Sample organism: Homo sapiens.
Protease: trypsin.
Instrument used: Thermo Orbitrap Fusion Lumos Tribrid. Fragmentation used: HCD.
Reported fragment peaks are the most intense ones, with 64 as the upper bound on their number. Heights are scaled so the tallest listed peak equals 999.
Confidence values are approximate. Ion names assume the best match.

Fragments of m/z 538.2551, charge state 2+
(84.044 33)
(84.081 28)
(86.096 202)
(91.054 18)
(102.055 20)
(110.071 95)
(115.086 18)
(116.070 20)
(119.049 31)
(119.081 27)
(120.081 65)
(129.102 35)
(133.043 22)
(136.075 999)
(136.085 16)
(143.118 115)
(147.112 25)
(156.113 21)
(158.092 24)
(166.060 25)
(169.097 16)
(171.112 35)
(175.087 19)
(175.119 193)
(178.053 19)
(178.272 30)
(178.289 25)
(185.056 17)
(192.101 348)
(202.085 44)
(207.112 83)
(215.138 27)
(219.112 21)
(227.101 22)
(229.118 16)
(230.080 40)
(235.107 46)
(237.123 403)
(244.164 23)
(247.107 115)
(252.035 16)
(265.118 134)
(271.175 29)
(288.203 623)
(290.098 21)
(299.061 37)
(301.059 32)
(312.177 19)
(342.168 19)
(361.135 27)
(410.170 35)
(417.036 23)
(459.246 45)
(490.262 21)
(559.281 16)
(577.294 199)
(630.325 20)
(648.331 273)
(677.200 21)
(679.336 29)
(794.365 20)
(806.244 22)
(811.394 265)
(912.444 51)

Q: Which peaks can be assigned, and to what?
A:
175.119: y1+ +R
288.203: y2+ +I
490.262: y4+ +SD
577.294: y5+ +S
648.331: y6+ +A
811.394: y7+ +Y
912.444: y8+ +T
265.118: b2+ +YT
158.092: y1-NH3+
271.175: y2-NH3+
559.281: y5-H2O+
630.325: y6-H2O+
794.365: y7-NH3+
247.107: b2-H2O+
410.170: b3-H2O+
237.123: a2+
207.112: internal YA-CO
229.118: internal DI
235.107: internal YA
290.098: internal SSD
361.135: internal ASSD
86.096: imm(L/I)
136.075: imm(Y)

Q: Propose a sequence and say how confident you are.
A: YTYASSDIR
Probability: 99%
Alternatives: none close

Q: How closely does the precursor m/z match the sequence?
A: The error is -2.4 ppm relative to the theoretical m/z of 538.2564.

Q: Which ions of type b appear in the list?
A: b2.

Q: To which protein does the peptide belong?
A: Latent-transforming growth factor beta-binding protein 2 (LTBP2, Q14767), residues 730 to 738.

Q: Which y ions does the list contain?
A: y1, y2, y4, y5, y6, y7 and y8.